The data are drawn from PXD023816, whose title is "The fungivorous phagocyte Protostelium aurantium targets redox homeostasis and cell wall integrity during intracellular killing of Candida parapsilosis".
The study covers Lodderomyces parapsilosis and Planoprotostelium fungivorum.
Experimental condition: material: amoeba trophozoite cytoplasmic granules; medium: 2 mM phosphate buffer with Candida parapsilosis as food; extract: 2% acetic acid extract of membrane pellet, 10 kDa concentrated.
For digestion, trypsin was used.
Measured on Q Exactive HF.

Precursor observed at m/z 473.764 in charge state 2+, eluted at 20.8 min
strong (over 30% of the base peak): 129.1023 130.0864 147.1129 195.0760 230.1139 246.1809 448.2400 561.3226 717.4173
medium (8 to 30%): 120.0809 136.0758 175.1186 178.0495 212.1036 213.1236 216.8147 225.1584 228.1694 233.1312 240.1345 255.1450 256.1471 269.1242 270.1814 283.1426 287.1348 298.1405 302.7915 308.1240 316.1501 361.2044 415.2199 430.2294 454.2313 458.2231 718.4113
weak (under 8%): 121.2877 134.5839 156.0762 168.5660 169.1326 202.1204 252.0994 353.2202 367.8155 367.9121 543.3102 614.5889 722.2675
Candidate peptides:
- TQGVISDVK (99%)
Mods: none
Intensity explained: 62%
Bonds covered: 7 of 8
Protein: Uncharacterized protein (PROFUN_02100, A0A2P6NZ40)
Protein positions: 132-140
Organism: Planoprotostelium fungivorum
Neutral mass: 945.513 Da
Fragment annotation: y1-H2O at 129.1023 | y1-NH3 at 130.0864 | y1 at 147.1129 | a2 at 202.1204 | b2-H2O at 212.1036 | y2-H2O at 228.1694 | b2 at 230.1139 | y2 at 246.1809 | b3-H2O at 269.1242 | int. GVI at 270.1814 | b3 at 287.1348 | int. ISD-H2O at 298.1405 | int. ISD at 316.1501 | y3 at 361.2044 | int. VISD at 415.2199 | y4-H2O at 430.2294 | y4 at 448.2400 | y5-H2O at 543.3102 | y5 at 561.3226 | y7 at 717.4173